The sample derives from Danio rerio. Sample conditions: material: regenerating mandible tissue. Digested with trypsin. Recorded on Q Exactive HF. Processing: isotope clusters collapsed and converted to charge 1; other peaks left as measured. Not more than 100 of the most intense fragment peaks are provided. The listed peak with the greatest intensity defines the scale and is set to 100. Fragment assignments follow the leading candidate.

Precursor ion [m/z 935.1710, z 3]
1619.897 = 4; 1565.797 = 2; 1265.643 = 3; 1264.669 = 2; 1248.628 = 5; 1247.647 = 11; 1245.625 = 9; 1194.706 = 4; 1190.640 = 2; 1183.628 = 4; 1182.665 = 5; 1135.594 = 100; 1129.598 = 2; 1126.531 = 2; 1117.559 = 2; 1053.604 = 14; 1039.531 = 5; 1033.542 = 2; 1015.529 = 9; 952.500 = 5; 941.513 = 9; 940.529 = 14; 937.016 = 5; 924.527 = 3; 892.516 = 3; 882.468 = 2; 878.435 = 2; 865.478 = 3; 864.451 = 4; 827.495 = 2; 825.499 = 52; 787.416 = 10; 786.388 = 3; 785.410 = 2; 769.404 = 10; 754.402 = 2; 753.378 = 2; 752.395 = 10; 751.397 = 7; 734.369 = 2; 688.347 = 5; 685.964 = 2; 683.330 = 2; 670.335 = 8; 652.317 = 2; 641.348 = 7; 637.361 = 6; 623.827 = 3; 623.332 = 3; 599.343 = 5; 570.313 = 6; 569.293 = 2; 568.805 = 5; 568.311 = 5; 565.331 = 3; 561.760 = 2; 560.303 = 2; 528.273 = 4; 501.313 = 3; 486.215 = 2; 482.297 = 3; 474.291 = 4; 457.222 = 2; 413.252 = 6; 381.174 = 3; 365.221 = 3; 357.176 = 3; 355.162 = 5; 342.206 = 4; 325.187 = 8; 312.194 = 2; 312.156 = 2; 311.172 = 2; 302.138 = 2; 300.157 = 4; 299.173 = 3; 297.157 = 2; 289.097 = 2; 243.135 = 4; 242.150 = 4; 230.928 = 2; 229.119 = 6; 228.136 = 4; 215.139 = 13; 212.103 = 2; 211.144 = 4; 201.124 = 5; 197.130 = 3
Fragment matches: 474.29 = y4 | 637.36 = y5 | 751.40 = y6 | 1135.59 = y10 | 568.31 = y10^2 | 952.50 = y17^2 | 243.14 = b2 | 688.35 = b7 | 787.42 = b8 | 1015.53 = b10 | 734.37 = y6-NH3 | 1245.63 = y11-H2O | 623.33 = y11-H2O^2 | 623.83 = y11-NH3^2 | 312.16 = b3-H2O | 486.22 = b5-H2O | 670.34 = b7-H2O | 769.40 = b8-H2O | 215.14 = a2 | 300.16 = internal IDA
Sequence: EISSSLAVLDLIDAIQPSSINYDLVK - 0.90
PTMs: none; Monoisotopic mass: 2802.4903 Da; Precursor mass error: +0.3 ppm; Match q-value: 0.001; Protein match: Plastin-3 (pls3, Q6DG81); Position in protein: 545-570; Organism: Danio rerio; Precursor neutral mass: 2802.491 Da; Order taken from the database: E1-I2, S3-A7, L11-Q16, P17-I20, D23-K26